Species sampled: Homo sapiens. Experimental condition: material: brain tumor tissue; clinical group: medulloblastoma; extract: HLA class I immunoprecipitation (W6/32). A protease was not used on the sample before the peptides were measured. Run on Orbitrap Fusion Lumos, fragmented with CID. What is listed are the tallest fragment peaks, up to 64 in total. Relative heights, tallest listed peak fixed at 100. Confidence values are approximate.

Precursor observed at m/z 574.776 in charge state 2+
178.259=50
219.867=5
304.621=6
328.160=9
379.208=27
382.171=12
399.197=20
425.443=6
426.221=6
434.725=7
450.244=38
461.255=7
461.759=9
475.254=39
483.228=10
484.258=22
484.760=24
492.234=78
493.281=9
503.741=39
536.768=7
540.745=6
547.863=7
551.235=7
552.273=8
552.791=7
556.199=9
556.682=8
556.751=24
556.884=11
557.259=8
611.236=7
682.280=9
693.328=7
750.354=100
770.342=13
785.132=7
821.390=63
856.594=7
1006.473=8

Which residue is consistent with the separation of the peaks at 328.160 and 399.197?
Difference 71.037, in line with alanine (A) (residue mass 71.037).

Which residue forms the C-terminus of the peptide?
Phenylalanine, i.e. F.

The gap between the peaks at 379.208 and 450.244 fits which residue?
A gap of 71.036 fits alanine (A), residue mass 71.037.

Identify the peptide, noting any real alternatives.
AAGQAGNEAGRF
Confidence in the match: 0.99

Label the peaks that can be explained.
mz,ion
328.160,b4
379.208,y3
382.171,b5-17
399.197,b5
450.244,y4
483.228,b11-18^2
492.234,b11^2
503.741,y10^2
682.280,b8-17
693.328,y6
750.354,y7
770.342,b9
821.390,y8
1006.473,y10

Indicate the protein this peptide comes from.
Suprabasin (SBSN, Q6UWP8), residues 159 to 170.

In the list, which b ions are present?
b4, b5, b9 and b11.